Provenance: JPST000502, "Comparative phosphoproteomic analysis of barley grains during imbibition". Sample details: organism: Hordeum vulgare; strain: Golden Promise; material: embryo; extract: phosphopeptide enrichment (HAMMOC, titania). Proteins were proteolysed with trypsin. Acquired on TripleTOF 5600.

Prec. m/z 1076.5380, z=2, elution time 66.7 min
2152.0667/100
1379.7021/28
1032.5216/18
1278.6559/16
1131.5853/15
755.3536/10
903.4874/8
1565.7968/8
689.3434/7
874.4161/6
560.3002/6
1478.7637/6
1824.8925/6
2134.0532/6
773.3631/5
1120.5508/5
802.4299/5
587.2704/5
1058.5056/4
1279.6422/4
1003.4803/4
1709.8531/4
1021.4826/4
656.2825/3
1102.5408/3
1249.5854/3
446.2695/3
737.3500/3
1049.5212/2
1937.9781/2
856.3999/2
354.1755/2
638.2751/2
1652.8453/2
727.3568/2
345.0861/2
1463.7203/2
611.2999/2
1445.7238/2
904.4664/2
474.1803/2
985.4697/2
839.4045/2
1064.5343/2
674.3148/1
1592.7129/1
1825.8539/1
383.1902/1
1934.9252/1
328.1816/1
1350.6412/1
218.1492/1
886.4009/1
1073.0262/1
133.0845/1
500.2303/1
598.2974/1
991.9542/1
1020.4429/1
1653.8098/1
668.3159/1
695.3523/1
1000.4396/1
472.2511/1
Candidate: DVLDGSSVTFVETLENDLAK [0.99]
Mods: none; Elemental formula: C93H150N22O36; Bonds covered: 16 of 19; Measured neutral mass: 2151.061 Da; Order not shown by the fragments: D1-V2, D17-L18, A19-K20
Fragment assignments: parent 2152.0667; y12 1379.7021; y9 1032.5216; y11 1278.6559; y10 1131.5853; b8-18 755.3536; y8 903.4874; y14 1565.7968; y6 689.3434; b9 874.4161; y5 560.3002; y13 1478.7637; y17 1824.8925; b8 773.3631; b11 1120.5508; y7 802.4299; b6 587.2704; b10-18 1003.4803; y16 1709.8531; b10 1021.4826; b7-18 656.2825; b11-18 1102.5408; b12 1249.5854; y4 446.2695; y18 1937.9781; b9-18 856.3999; y15 1652.8453; b14 1463.7203; b14-18 1445.7238; b18 1934.9252; b3 328.1816; b13 1350.6412; y2 218.1492; b5 500.2303